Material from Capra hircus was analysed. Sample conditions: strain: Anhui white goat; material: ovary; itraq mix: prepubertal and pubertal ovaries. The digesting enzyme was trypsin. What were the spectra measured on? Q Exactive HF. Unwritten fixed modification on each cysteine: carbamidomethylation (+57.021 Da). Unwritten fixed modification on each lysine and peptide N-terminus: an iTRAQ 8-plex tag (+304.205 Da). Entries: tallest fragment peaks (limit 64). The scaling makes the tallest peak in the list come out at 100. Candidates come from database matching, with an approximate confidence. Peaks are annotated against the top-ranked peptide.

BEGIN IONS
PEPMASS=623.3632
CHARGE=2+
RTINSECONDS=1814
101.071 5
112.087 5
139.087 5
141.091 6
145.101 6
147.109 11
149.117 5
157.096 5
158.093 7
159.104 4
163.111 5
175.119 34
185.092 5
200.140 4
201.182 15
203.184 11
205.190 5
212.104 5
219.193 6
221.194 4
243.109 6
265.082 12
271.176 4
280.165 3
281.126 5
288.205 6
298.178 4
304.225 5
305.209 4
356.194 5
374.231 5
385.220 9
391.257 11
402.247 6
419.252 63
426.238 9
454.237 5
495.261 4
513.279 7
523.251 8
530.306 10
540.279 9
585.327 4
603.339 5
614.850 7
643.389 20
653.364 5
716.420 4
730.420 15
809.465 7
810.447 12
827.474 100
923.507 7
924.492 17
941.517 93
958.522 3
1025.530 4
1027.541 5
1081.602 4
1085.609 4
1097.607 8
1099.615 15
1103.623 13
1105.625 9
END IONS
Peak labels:
* 101.07 = immonium Q
* 112.09 = immonium R-NH3
* 157.10 = internal PS-CO
* 158.09 = y1-NH3+
* 175.12 = y1+
* 185.09 = internal PS
* 243.11 = internal QN
* 271.18 = y2-NH3+
* 280.17 = internal PSL-H2O
* 288.21 = y2+
* 298.18 = internal PSL
* 356.19 = internal LQN
* 385.22 = y3-NH3+
* 391.26 = a1+
* 402.25 = y3+
* 419.25 = b1+
* 426.24 = internal PSLQ
* 513.28 = y4-NH3+
* 530.31 = y4+
* 540.28 = internal PSLQN
* 585.33 = b3-H2O+
* 603.34 = b3+
* 614.85 = precursor-NH3++
* 643.39 = y5+
* 653.36 = internal PSLQNL
* 716.42 = b4+
* 730.42 = y6+
* 809.47 = y7-H2O+
* 810.45 = y7-NH3+
* 827.47 = y7+
* 958.52 = b6+
Ranked matches:
- NPSLQNLR - confident
Elemental formula: C46[13C]7H92N17[15N]O16 | Theoretical neutral mass: 1244.7144 Da | Residues whose order the peaks leave open: none